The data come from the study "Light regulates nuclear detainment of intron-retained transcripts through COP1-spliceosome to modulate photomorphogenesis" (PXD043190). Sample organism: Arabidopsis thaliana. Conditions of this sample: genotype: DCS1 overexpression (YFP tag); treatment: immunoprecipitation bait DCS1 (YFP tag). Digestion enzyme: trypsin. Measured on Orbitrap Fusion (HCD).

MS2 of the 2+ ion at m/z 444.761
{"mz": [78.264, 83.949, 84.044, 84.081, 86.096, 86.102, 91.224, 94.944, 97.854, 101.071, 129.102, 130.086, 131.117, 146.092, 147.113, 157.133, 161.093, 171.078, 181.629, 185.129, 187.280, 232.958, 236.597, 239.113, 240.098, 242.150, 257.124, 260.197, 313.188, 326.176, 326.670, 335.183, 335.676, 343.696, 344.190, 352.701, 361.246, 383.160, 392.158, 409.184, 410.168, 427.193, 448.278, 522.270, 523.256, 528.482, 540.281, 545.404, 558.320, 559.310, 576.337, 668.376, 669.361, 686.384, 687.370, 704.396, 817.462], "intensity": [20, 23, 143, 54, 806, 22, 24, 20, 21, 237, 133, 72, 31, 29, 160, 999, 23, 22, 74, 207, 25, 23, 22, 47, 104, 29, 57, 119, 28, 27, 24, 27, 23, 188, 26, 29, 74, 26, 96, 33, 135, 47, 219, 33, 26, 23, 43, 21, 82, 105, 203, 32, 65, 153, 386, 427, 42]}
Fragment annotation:
- Q-NH3 immonium, 84.044
- K-NH3 immonium, 84.081
- L/I immonium, 86.096
- Q immonium, 101.071
- y1-H2O, 129.102
- y1-NH3, 130.086
- y1, 147.113
- a2, 157.133
- b2, 185.129
- int. LQ, 242.150
- int. QQ, 257.124
- y2, 260.197
- b3, 313.188
- y6-H2O²⁺, 343.696
- y6-NH3²⁺, 344.190
- y6²⁺, 352.701
- y3, 361.246
- y4, 448.278
- y5-H2O, 558.320
- y5-NH3, 559.310
- y5, 576.337
- y6-H2O, 686.384
- y6-NH3, 687.370
- y6, 704.396
Top candidate: ALQQSTLK - 99%
Modified residues: none
Elemental formula: C38H69N11O13
Calculated mass: 887.5076 Da
Explained intensity: 80%
Bonds covered: 6 of 7
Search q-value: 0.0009